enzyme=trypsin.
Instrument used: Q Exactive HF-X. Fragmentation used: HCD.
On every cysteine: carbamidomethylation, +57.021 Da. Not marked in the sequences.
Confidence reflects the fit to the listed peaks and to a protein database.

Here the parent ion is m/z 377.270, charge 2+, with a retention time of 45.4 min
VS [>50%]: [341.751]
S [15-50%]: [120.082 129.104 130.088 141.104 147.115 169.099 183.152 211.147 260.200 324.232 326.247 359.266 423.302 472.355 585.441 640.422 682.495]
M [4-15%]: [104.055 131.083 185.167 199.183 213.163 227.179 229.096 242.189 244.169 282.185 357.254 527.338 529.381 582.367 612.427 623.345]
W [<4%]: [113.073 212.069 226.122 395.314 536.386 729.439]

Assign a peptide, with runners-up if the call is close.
{"APLIVLK": "very high, 99%"}

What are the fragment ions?
129.104,y1-H2O
130.088,y1-NH3
141.104,a2
147.115,y1
169.099,b2
183.152,internal PL-CO
185.167,internal IV-CO
199.183,internal LI-CO
211.147,internal PL
213.163,internal IV
227.179,internal LI
242.189,y2-H2O
260.200,y2
282.185,b3
324.232,internal PLI
326.247,internal LIV
341.751,y6++
359.266,y3
423.302,internal PLIV
472.355,y4
536.386,internal PLIVL
585.441,y5
682.495,y6

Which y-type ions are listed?
y1, y2, y3, y4, y5 and y6.